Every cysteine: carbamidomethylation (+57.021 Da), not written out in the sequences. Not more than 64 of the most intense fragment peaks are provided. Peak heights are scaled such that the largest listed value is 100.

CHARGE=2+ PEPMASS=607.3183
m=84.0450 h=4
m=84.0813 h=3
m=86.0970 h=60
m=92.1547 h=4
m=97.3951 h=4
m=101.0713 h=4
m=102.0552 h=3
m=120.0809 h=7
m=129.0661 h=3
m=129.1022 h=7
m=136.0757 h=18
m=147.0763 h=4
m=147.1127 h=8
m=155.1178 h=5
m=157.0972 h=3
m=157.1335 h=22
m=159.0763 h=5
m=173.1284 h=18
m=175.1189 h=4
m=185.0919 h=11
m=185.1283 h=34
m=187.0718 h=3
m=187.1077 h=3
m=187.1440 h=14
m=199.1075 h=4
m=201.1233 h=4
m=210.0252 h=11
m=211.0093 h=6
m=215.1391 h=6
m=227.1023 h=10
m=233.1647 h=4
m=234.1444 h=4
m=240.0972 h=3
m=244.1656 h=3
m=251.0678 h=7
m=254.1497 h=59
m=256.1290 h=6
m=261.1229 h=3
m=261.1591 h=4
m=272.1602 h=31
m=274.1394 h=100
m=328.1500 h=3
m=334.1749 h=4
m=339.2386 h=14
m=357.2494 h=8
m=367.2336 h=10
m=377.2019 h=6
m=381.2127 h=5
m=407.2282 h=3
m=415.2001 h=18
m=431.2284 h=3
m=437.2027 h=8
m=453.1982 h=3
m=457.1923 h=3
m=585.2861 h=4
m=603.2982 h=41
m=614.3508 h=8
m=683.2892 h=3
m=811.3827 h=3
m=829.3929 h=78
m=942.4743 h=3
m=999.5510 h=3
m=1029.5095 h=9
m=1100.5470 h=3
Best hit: IASIPEPETEK
Confidence in the match: 99%
Chemical formula: C53H88N12O20 | Theoretical neutral mass: 1212.6238 Da | Cleavages seen: 7 of 10 | From protein: Uncharacterized protein (PLOB_00023445, A0ABN8NPU8) | Organism: Porites lobata | Precursor neutral mass: 1212.622 Da
Fragment matches:
ion	m/z
y7	829.3929
imm L/I	86.0970
b3-H2O	254.1497
y5	603.2982
b2	185.1283
b3	272.1602
a2	157.1335
y7++	415.2001
int(SI-CO)	173.1284
b4-H2O	367.2336
int(PE)	227.1023
y9	1029.5095
y1	147.1127
y1-H2O	129.1022
y3	377.2019
int(AS)	159.0763
y5-H2O	585.2861
imm E-H2O	84.0450
int(PE-CO)	199.1075
int(SI)	201.1233
imm E	102.0552
int(EPET)	457.1923
y10	1100.5470
int(PEPETE)	683.2892
int(PEPE)	453.1982
y7-H2O	811.3827
imm K-NH3	84.0813
y8	942.4743
int(PET)	328.1500
a3	244.1656

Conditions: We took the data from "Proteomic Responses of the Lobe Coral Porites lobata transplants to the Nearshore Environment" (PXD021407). This sample is of Porites lobata origin. The sample: material: coral fragment; extract: host S9 post-mitochondrial protein fraction, tryptic digest. Protease: trypsin. MS/MS on Q Exactive, fragmentation by HCD.